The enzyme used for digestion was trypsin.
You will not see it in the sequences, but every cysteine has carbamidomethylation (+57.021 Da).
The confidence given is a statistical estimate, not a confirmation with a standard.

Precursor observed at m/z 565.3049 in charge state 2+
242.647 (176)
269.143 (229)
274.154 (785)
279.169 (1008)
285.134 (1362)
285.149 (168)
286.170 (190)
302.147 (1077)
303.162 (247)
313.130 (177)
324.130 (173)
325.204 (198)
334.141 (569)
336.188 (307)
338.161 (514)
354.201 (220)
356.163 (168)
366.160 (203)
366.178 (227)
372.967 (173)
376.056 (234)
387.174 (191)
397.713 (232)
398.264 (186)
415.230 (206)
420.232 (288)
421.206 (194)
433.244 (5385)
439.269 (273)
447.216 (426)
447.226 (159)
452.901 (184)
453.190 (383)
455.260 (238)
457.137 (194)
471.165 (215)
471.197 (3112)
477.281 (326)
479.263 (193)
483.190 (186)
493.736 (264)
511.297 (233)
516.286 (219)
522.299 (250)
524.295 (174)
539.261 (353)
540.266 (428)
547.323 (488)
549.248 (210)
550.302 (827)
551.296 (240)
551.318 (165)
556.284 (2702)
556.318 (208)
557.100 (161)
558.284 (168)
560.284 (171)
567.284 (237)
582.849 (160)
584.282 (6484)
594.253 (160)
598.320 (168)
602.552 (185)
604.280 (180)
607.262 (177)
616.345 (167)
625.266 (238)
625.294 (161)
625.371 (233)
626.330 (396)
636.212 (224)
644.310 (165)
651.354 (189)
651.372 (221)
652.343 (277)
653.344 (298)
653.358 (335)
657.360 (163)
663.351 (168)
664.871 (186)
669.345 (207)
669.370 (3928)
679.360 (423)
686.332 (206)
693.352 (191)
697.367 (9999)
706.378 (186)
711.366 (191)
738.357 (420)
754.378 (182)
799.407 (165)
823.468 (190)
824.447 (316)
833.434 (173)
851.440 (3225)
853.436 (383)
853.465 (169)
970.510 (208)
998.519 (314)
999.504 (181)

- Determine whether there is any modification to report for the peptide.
  The answer is no.

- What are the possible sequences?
  HFADLLPGFL - 0.99

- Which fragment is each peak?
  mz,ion
279.169,y2
336.188,y3
433.244,y4
285.134,b2
471.197,b4
584.282,b5
697.367,b6
397.713,b7^2
851.440,b8
998.519,b9
415.230,y4-18
338.161,b3-18
453.190,b4-18
679.360,b6-18
833.434,b8-18
556.284,a5
669.370,a6
970.510,a9
302.147,internal PGF
334.141,internal FAD
447.226,internal FADL

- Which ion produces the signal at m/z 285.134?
  mz=285.134; ion=b2; description=the first 2 residues (HF), charge 1+

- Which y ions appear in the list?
  y2, y3 and y4.

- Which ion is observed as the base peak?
  The peak at m/z 697.367 is the ion b6, which here means the first 6 residues (HFADLL), charge 1+.